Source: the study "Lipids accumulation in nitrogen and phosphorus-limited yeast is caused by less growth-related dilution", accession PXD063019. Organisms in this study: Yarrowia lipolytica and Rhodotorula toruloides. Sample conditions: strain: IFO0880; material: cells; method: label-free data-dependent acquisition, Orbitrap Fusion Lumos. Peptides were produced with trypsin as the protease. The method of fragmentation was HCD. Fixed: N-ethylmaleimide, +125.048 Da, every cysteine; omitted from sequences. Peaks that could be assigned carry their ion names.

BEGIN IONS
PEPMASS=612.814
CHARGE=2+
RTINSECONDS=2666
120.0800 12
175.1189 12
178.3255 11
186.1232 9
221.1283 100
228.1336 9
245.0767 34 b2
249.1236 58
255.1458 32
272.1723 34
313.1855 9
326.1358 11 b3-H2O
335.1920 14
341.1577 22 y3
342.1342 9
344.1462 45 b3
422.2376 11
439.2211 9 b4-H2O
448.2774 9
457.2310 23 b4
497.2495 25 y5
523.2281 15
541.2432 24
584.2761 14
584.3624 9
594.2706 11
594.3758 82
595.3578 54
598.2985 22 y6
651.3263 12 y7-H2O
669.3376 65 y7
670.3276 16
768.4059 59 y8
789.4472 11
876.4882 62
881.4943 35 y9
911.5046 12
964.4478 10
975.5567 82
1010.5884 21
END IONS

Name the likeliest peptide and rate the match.
EDVIVATGVGQH
Posterior probability: 0.99
Also possible: none close

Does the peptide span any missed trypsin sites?
Zero.